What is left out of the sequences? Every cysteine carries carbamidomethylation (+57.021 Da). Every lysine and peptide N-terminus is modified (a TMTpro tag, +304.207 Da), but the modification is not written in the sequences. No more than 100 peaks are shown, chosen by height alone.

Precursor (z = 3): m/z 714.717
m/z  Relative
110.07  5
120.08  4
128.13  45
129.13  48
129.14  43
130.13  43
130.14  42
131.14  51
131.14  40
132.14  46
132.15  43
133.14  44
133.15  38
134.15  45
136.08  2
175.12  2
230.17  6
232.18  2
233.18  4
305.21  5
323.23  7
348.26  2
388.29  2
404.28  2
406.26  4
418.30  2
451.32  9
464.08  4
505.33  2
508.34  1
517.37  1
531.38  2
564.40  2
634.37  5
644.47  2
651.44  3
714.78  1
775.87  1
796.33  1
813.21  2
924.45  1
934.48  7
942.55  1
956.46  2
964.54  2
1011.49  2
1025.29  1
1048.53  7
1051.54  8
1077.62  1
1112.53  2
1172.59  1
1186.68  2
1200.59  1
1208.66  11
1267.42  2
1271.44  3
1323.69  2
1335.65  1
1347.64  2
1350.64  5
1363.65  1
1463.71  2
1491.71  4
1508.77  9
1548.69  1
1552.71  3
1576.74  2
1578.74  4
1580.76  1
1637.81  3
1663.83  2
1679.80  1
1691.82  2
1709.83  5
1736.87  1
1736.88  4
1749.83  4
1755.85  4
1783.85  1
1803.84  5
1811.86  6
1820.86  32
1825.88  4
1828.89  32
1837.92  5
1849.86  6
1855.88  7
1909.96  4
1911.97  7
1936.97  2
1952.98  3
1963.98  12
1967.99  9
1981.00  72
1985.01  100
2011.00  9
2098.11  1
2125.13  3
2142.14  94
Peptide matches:
#1 TVEGQDMLYQSLK plus a sodium ion in place of a proton (+21.982 Da), site not determined	40%
#2 none of these	60%
Fragment assignments:
precursor	2142.14
tag reporter	131.14
tag reporter	129.13
tag reporter	132.14
tag reporter	128.13
tag reporter	134.15
tag reporter	133.14
tag reporter	129.14
tag reporter	132.15
tag reporter	130.13
tag reporter	130.14
tag reporter	131.14
tag reporter	133.15
y1	451.32
y10	1508.77
intact tag	305.21
b3	634.37
b1	406.26
b11	1578.74
y12	1736.88
b10	1491.71
y3	651.44
y11	1637.81
imm. Y	136.08
b12	1691.82
y8	1323.69
b2	505.33
y2	564.40
y7	1186.68
a12	1663.83
a10	1463.71
b6	956.46
b8	1200.59
a8	1172.59
a9	1335.65
b9	1363.65
y5	942.55

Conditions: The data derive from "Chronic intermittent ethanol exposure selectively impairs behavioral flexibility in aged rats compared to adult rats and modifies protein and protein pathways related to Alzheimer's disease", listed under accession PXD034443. Sample source (organism): Rattus norvegicus. Sample details: material: hippocampus; time: aged (70 weeks old at start); tmt mix: ethanol gavage and water gavage rats; fraction: 2. Proteins were proteolysed with trypsin. Mass spectrometer used: Q Exactive HF.